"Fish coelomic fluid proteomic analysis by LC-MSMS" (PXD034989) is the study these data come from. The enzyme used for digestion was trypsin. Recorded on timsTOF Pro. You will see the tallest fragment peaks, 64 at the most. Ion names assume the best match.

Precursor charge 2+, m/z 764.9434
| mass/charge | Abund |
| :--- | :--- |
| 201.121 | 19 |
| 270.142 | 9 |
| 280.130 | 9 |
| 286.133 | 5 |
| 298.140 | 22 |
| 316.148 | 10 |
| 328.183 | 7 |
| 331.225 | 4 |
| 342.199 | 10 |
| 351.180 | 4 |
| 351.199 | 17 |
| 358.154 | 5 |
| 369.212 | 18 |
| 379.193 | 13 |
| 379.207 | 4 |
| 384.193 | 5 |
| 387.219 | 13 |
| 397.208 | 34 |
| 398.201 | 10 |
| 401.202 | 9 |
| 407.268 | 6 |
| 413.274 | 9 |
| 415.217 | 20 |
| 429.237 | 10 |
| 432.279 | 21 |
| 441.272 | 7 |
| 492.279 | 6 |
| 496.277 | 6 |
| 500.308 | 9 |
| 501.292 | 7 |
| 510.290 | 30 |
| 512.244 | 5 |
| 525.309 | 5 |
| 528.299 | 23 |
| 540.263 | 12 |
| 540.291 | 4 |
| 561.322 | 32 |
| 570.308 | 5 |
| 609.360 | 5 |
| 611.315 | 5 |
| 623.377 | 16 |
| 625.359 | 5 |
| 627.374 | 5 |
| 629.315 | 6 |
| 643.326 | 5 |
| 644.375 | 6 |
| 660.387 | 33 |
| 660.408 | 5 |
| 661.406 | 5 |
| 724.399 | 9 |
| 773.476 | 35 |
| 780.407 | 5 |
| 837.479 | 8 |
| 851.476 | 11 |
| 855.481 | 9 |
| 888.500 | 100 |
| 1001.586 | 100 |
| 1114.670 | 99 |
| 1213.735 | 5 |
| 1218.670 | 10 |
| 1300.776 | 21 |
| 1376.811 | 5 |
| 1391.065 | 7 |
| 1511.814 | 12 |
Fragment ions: 432.279 is y4, 561.322 is y5, 660.387 is y6, 773.476 is y7, 888.500 is y8, 1001.586 is y9, 501.292 is y9 2+, 1114.670 is y10, 1213.735 is y11, 1300.776 is y12, 316.148 is b3, 415.217 is b4, 528.299 is b5, 298.140 is b3-H2O, 397.208 is b4-H2O, 510.290 is b5-H2O, 623.377 is b6-H2O, 851.476 is b8-H2O, 201.121 is a2, 387.219 is a4, 500.308 is a5, 328.183 is int(DLV), 342.199 is int(LLD), 401.202 is int(VETA), 413.274 is int(SVLL), 441.272 is int(VLLD)
Best match: EVSVLLDLVETALK
ID confidence: high
Competing matches: -
Molecular formula: C69H121N15O23
Calculated mass: 1527.8760 Da
Share of listed intensity explained: 72%
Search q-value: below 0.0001
From protein: Adhesion G protein-coupled receptor E5 isoform X1 (LOC106606823, A0A1S3S2R8)
Position in protein: 334-347
Precursor neutral mass: 1527.872 Da
Residues whose order the peaks leave open: E1-V2, T11-K14